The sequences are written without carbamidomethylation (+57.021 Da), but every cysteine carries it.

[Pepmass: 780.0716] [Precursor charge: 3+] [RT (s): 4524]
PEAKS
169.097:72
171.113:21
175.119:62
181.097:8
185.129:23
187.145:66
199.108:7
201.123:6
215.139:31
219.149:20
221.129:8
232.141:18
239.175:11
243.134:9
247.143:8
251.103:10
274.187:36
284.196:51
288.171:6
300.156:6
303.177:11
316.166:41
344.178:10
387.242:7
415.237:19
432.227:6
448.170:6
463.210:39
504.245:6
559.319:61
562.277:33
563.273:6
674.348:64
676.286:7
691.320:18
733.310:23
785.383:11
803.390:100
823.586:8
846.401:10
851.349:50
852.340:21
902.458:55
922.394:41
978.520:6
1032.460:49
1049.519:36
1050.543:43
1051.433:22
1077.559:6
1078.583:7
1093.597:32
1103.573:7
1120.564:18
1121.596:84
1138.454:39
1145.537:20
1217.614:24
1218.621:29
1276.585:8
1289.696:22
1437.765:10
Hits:
- KKLGLGLLETFSEACEVCAGR - confident
Mods: only the fixed ones
Precursor mass error: +4.7 ppm
Bond coverage: 11 of 20
Stretches of unproven order: K1-L8, E9-F11
Ions assigned: y1 at 175.119, y2 at 232.141, y3 at 303.177, y4 at 463.210, y5 at 562.277, y6 at 691.320, y7 at 851.349, y8 at 922.394, y9 at 1051.433, y10 at 1138.454, b8 at 823.586, internal-LGL at 284.196

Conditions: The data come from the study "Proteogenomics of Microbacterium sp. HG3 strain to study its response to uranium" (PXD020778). The sample under study is from Microbacterium sp. Proteolysis was carried out with trypsin. MS used: Q Exactive HF.